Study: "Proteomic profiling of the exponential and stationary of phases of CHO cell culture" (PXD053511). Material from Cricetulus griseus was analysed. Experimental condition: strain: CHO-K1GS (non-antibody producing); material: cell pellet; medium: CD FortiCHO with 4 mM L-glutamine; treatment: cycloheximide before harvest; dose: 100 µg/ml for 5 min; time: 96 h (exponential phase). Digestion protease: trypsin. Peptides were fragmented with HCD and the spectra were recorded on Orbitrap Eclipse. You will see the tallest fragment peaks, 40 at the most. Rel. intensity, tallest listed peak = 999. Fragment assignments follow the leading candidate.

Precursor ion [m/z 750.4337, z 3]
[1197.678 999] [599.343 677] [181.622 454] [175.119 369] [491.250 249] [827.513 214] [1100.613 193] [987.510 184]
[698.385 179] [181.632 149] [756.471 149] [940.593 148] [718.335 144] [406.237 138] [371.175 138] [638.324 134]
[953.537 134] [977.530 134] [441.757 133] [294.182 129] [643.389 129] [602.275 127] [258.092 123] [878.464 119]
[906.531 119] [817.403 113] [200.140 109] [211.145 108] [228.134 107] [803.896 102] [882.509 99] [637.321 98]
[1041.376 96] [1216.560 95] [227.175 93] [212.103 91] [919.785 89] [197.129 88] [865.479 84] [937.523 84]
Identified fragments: 175.119: y1 | 643.389: y5 | 756.471: y6 | 827.513: y7 | 940.593: y8 | 1197.678: y10 | 599.343: y10²⁺ | 228.134: b2 | 698.385: b6 | 882.509: b8 | 953.537: b9 | 865.479: b8-NH3 | 200.140: a2 | 197.129: internal-VP | 227.175: internal-LL | 258.092: internal-PC[Carbamidomethyl] | 371.175: internal-PC[Carbamidomethyl]L
ID: NIQTQLLAAVPC[Carbamidomethyl]LALQQVLR
How sure: very high
Other possibilities: none in contention
Modifications: carbamidomethylation on C12 | Elemental formula: C99H173N29O28S | Error: +3.0 ppm | Explained intensity: 54% | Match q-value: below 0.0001 | Observed mass: 2248.279 Da